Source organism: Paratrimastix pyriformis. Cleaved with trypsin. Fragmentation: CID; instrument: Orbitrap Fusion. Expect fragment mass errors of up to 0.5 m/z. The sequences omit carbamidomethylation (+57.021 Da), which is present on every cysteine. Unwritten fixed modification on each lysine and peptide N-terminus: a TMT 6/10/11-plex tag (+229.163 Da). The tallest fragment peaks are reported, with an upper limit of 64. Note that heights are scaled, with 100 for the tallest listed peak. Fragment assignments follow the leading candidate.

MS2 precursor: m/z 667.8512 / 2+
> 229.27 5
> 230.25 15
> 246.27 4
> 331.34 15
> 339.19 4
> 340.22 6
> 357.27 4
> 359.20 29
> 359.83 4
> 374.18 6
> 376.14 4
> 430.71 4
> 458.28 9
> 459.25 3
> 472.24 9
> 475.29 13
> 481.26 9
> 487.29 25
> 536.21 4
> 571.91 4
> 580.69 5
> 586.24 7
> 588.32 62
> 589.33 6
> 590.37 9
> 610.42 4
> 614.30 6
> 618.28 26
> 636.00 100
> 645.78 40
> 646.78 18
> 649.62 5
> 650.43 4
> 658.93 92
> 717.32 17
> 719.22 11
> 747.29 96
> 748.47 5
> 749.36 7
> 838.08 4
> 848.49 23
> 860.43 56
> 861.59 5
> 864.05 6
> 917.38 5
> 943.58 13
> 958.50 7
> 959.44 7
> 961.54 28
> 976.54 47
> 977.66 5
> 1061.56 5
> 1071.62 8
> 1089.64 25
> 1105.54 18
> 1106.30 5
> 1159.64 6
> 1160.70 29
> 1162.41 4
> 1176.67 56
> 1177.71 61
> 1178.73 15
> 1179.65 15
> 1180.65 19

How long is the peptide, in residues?
9 amino acid residues.

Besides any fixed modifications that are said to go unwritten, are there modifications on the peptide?
No, nothing to report.

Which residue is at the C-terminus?
Arginine, R.

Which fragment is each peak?
246.27 y2
331.34 a1
357.27 y3-NH3
359.20 b1
374.18 y3
458.28 y4-NH3
475.29 y4
487.29 b2
588.32 y5
589.33 y5 13C
590.37 a3
618.28 b3
658.93 precursor-H2O++
717.32 y6
747.29 b4
748.47 b4 13C
848.49 y7
860.43 b5
861.59 b5 13C
943.58 b6-H2O
958.50 y8-H2O
961.54 b6
976.54 y8
977.66 y8 13C
1061.56 a7
1071.62 b7-H2O
1089.64 b7
1160.70 b8

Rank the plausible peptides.
EQMELTQAR
Match confidence: 99%

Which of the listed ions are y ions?
y2, y3, y4, y5, y6, y7 and y8.

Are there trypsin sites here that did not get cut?
The peptide contains none.